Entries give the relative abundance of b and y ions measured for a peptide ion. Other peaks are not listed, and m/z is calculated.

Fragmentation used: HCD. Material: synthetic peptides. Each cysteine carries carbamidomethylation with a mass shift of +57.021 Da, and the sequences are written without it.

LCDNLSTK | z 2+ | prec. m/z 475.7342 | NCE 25
837.377 [770] = y7
677.346 [1000] = y6
616.276 [30] = b5
562.320 [120] = y5
503.192 [40] = b4
448.277 [40] = y4
419.192 [350] = y7²⁺
389.149 [40] = b3
335.193 [140] = y3
274.122 [400] = b2
248.160 [70] = y2
147.113 [50] = y1

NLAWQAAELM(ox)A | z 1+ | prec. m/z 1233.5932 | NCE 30
884.426 [310] = b8
755.383 [310] = b7
684.346 [420] = b6
613.309 [200] = b5
485.251 [390] = b4
299.171 [1000] = b3
237.090 [380] = y2
228.134 [660] = b2

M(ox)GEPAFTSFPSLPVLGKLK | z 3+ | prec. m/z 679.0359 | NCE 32
1604.941 [20] = y15
1533.904 [20] = y14
1386.836 [60] = y13
1285.788 [90] = y12
1281.582 [20] = b12
1198.756 [90] = y11
1168.498 [20] = b11
1051.687 [1000] = y10
984.413 [80] = b9
954.635 [190] = y9
867.603 [90] = y8
851.501 [210] = y16²⁺
837.345 [110] = b8
802.974 [10] = y15²⁺
767.456 [30] = y14²⁺
754.519 [890] = y7
750.313 [50] = b7
657.466 [50] = y6
649.265 [120] = b6
599.882 [60] = y11²⁺
558.397 [160] = y5
526.347 [300] = y10²⁺
502.197 [140] = b5
445.313 [120] = y4
434.305 [40] = y8²⁺
388.292 [30] = y3
377.763 [170] = y7²⁺
334.107 [400] = b3
260.197 [40] = y2
205.064 [380] = b2
147.113 [40] = y1

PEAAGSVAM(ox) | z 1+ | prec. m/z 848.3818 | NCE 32
683.336 [100] = b8
612.299 [210] = b7
551.249 [90] = y6
513.230 [560] = b6
426.198 [230] = b5
369.177 [480] = b4
298.140 [1000] = b3
237.090 [380] = y2
227.103 [480] = b2
166.053 [230] = y1